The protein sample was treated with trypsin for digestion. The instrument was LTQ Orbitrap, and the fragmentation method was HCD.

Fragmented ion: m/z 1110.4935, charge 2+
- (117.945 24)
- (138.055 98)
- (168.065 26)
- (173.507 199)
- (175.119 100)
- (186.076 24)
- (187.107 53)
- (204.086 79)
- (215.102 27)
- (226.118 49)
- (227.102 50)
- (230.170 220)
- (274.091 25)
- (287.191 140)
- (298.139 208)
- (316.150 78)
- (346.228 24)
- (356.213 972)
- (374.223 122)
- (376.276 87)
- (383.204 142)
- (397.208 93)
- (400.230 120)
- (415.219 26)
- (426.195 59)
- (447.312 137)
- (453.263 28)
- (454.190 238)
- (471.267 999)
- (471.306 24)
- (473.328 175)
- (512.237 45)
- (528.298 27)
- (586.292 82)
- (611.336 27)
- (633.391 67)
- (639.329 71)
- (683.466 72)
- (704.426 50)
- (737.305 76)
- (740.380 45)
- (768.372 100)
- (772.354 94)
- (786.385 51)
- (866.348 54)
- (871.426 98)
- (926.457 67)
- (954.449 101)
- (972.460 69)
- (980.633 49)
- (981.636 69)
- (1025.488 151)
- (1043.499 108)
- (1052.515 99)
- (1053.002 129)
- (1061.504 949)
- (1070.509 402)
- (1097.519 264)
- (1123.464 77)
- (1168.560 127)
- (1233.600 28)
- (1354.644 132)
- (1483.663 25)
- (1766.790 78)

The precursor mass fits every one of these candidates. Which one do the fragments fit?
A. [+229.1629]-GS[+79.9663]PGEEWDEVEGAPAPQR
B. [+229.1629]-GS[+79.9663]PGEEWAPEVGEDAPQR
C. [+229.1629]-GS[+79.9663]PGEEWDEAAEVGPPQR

The answer is B.

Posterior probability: 99%
Fragment assignments:
y1: 175.12
y3: 400.23
y4: 471.27
y5: 586.29
y7: 772.35
y8: 871.43
y10: 1097.52
y11: 1168.56
y12: 1354.64
y16: 1766.79
b1: 287.19
b2: 454.19
b5: 737.31
b6: 866.35
b8: 1123.46
y3-17: 383.20
b2-98: 356.21
b3-98: 453.26
b5-98: 639.33
b6-98: 768.37
b7-98: 954.45
b8-98: 1025.49
a2: 426.20
prec-98^2: 1061.50
PQ internal: 226.12
PE internal: 227.10
APE internal: 298.14
APEV internal: 397.21
PEVGE internal: 512.24
tag ion: 230.17